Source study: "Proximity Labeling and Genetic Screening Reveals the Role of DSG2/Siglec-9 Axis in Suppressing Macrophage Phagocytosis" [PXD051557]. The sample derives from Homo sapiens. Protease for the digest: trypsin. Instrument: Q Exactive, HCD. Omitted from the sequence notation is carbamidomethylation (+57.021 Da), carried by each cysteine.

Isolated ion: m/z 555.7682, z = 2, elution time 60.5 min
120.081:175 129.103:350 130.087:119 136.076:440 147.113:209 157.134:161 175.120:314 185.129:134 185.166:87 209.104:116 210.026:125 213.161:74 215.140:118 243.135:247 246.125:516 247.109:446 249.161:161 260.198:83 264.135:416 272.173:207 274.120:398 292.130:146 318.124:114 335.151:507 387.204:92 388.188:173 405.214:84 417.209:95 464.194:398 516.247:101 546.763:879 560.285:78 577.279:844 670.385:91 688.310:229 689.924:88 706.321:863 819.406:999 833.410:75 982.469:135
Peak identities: y1 = 175.120, y2 = 335.151, y3 = 464.194, y4 = 577.279, y5 = 706.321, y6 = 819.406, y7 = 982.469, b2 = 292.130, b3 = 405.214, y2-NH3 = 318.124, y5-H2O = 688.310, b2-H2O = 274.120, b3-H2O = 387.204, b3-NH3 = 388.188, b4-H2O = 516.247, a2 = 264.135, precursor-H2O^2 = 546.763, internal-LE-CO = 215.140, internal-LE = 243.135, imm(Y) = 136.076
Best match: QYLELECR [high, 99%]
Modified residues: only the fixed ones | Molecular formula: C47H75N13O16S | Calculated mass: 1109.5175 Da | Backbone bonds with an ion: 7 of 7 | Taxon: Homo sapiens | Neutral mass: 1109.522 Da | Residues whose order the peaks leave open: none